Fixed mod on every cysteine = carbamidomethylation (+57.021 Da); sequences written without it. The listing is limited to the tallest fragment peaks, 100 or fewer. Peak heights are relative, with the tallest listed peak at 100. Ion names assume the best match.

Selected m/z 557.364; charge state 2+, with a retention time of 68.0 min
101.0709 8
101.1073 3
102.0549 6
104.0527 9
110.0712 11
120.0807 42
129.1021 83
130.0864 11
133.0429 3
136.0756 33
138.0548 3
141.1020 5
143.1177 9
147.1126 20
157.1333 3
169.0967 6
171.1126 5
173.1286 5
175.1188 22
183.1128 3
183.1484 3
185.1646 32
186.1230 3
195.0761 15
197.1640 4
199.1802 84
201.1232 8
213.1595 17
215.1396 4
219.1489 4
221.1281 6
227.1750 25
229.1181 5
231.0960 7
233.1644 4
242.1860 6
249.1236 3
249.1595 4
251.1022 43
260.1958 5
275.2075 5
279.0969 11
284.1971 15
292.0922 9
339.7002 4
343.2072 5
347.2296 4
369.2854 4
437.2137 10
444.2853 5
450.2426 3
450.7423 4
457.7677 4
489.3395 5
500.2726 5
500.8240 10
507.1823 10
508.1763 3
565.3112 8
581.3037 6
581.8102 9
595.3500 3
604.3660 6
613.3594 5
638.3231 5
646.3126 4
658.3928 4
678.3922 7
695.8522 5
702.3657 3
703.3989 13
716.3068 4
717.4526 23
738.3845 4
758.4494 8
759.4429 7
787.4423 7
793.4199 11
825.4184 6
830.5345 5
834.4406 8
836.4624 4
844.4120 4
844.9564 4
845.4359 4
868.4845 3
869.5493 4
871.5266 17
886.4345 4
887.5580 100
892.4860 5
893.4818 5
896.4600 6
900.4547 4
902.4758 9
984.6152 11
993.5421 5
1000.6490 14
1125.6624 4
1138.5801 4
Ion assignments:
147.1126 y1 +K
275.2075 y2 +K
489.3395 y4 +TL
604.3660 y5 +D
717.4526 y6 +L
830.5345 y7 +I
887.5580 y8 +G
444.2853 y8^2+
1000.6490 y9 +I
500.8240 y9^2+
227.1750 b2 +II
284.1971 b3 +G
129.1021 y1-H2O
130.0864 y1-NH3
869.5493 y8-H2O
199.1802 a2
101.1073 immonium K
Top hit: IIGILDTLKK
Posterior probability: 99%
Other contenders: -
Theoretical neutral mass: 1112.7169 Da; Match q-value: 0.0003; Precursor neutral mass: 1112.713 Da; Order taken from the database: T7-L8
Probably co-isolated: LVLVDSVVKHELASSAYNKR (4+), giving y1 175.1188, b2 213.1595, y6 738.3845, y7 825.4184, y8 896.4600, y10 1138.5801

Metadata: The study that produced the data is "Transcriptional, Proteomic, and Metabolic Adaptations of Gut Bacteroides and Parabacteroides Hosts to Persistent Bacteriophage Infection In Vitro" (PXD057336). Protein cleavage by trypsin. The instrument in this experiment was Orbitrap Exploris 480; ions were fragmented by HCD.